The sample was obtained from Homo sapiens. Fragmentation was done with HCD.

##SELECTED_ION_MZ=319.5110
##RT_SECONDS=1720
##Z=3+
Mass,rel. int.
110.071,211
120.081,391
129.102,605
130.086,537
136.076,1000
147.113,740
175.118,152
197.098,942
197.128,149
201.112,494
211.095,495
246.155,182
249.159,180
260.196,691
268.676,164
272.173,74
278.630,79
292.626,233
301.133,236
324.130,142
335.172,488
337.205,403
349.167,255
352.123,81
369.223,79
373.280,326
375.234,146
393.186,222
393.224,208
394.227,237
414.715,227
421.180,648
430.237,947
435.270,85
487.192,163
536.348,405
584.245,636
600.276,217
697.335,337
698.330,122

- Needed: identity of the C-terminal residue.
  The residue is lysine (K).

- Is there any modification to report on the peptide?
  Modifications to report: none.

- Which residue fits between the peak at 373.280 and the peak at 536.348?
  It works out to 163.068, which fits tyrosine (Y) (residue mass 163.063).

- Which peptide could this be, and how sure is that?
  - PGEHYILK (prob. 99%)

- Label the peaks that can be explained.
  {"imm. H": 110.071, "y1-H2O": 129.102, "y1-NH3": 130.086, "imm. Y": 136.076, "y1": 147.113, "b4^2+": 211.095, "y2": 260.196, "y4^2+": 268.676, "b5^2+": 292.626, "internal-GEH": 324.130, "y5^2+": 337.205, "b6^2+": 349.167, "y3": 373.280, "a4": 393.186, "b4": 421.180, "y7^2+": 430.237, "internal-GEHY": 487.192, "y4": 536.348, "b5": 584.245, "b6": 697.335}

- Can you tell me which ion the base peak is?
  That's imm. Y at m/z 136.076, in other words the immonium ion of tyrosine.

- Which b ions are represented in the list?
  b4, b5 and b6.